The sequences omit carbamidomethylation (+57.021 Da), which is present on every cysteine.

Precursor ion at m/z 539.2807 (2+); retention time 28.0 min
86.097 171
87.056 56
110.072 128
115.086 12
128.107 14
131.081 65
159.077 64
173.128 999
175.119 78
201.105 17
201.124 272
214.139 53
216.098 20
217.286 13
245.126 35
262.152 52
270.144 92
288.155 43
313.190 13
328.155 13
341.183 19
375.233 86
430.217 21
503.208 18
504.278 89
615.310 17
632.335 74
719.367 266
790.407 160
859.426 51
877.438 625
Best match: SLSASQEISR
Assignment confidence: confident
Alternative assignments: none
Modified residues: none | Theoretical neutral mass: 1076.5462 Da | Precursor error: +0.6 ppm | Intensity explained: 91% | Bond coverage: 8 of 9 | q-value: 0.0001 | From protein: Fibrinogen C-terminal domain-containing protein (DPMN_157166, A0A9D4EEY0) | Protein positions: 227-236 | Stretches of unproven order: S1-L2
Peaks accounted for:
86.10 → immonium L/I
131.08 → int(SA-28)
159.08 → int(SA)
173.13 → a2
175.12 → y1
201.12 → b2
216.10 → int(SQ)
245.13 → y2-17
262.15 → y2
270.14 → b3-18
288.16 → b3
341.18 → b4-18
375.23 → y3
430.22 → y8-18^2
504.28 → y4
615.31 → y5-17
632.34 → y5
719.37 → y6
790.41 → y7
859.43 → y8-18
877.44 → y8

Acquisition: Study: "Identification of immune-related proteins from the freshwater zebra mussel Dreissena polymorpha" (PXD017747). Source species: Dreissena polymorpha. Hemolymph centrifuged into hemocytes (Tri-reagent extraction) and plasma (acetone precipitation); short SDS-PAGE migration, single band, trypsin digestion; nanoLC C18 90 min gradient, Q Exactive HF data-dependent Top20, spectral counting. The enzyme used for digestion was trypsin. These spectra were measured on Q Exactive HF.